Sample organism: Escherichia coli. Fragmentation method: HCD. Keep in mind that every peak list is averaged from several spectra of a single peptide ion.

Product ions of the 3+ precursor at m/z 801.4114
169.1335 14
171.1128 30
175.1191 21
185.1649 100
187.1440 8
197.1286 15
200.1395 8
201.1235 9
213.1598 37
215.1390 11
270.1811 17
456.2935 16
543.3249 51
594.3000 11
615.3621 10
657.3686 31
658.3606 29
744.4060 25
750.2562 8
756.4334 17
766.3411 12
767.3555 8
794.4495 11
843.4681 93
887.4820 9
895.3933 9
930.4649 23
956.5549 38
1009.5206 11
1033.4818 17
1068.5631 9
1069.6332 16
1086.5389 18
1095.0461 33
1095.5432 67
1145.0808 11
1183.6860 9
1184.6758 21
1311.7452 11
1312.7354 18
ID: IVGDDEADFKQN(+0.98)LISVNSPIAR
Match confidence: 99%
Formula: C104H168N28O37; Theoretical neutral mass: 2401.2125 Da; Bonds covered: 16 of 21; Protein match: Transcription elongation factor GreA (greA, P0A6W5); Position in protein: 107-128; Organism: Escherichia coli; Order taken from the database: D5-E6, A7-D8, F9-K10, P19-A21
Fragment annotation: 175.1191 y1, 185.1649 a2, 201.1235 IS internal, 213.1598 b2, 270.1811 b3, 456.2935 y4, 543.3249 y5, 657.3686 y6, 756.4334 y7, 794.4495 y14^2+, 843.4681 y8, 887.4820 y16^2+, 930.4649 b17^2+, 956.5549 y9, 1009.5206 y18^2+, 1069.6332 y10, 1086.5389 y20-18^2+, 1095.5432 y20^2+, 1145.0808 y21^2+, 1184.6758 y11, 1312.7354 y12